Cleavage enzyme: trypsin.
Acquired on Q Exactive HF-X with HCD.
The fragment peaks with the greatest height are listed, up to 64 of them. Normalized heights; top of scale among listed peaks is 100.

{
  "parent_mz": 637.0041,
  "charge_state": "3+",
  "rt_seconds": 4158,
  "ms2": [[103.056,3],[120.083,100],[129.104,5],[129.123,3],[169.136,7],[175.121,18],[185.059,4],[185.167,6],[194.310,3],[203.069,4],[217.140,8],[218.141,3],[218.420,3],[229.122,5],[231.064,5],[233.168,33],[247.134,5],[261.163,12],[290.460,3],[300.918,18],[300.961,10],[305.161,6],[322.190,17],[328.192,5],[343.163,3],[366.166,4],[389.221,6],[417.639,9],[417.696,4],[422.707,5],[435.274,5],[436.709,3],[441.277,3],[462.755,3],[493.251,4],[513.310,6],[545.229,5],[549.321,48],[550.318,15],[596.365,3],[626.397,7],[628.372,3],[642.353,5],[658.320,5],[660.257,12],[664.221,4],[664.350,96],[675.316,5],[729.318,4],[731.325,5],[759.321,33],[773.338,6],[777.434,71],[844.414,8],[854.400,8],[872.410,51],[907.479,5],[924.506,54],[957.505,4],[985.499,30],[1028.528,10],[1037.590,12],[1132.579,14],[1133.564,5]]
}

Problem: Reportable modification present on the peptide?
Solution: No modification to report.

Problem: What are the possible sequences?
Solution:
- DDEGKDVLLFIDNIFR [0.99]

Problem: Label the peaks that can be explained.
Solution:
ion	m/z
Imm-F	120.083
y1	175.121
a2	203.069
y3^2+	218.141
internal ID	229.122
b2	231.064
internal LF-CO	233.168
internal LF	261.163
y2-NH3	305.161
y2	322.190
internal DVL	328.192
internal IDN	343.163
y6^2+	389.221
y3	435.274
b8^2+	436.709
internal DVLL	441.277
y7^2+	462.755
b9^2+	493.251
b5	545.229
y4	549.321
b6	660.257
y5	664.350
a7	731.325
b7	759.321
y6	777.434
a8	844.414
b8-H2O	854.400
b8	872.410
y7-NH3	907.479
y7	924.506
a9	957.505
b9	985.499
y8	1037.590

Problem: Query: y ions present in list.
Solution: y1, y2, y3, y4, y5, y6, y7 and y8.

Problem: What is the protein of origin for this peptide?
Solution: ATP synthase subunit beta (atpD, A0AB35FWI9, Leuconostoc gelidum), residues 236 to 251; the same sequence is also encoded elsewhere (other genes: 1).

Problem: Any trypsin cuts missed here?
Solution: 1: after K5.

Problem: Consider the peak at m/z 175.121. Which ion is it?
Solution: The signal at m/z 175.121 corresponds to y1, namely the last residue (R), charge 1+.